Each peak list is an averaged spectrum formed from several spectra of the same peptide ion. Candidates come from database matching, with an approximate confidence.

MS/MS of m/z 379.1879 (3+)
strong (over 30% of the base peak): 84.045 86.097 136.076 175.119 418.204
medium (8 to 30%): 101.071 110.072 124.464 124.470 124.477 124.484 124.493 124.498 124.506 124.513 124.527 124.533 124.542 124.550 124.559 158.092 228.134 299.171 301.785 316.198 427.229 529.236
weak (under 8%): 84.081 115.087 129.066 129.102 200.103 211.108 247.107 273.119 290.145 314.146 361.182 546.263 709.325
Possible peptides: {"INAQYQGADR": 0.99}
Chemical formula: C47H74N16O17
Share of listed intensity explained: 65%
Backbone bonds with an ion: 8 of 9
Protein: D-mannonate oxidoreductase (uxuB, P39160)
Position in protein: 433-442
Stretches of unproven order: I1-N2
Matched peaks: y1 +R = 175.119 | y2 +D = 290.145 | y3 +A = 361.182 | y4 +G = 418.204 | y5 +Q = 546.263 | y6 +Y = 709.325 | b2 +IN = 228.134 | b3 +A = 299.171 | b4 +Q = 427.229 | y1-17 = 158.092 | y2-17 = 273.119 | y5-17 = 529.236 | b2-17 = 211.108 | internal-GA = 129.066 | internal-AQ = 200.103 | internal-NAQ = 314.146 | imm Q-17 = 84.045 | imm L/I = 86.097 | imm Q = 101.071 | imm Y = 136.076

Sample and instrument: The sample is from Escherichia coli. The peptide ions were fragmented by HCD.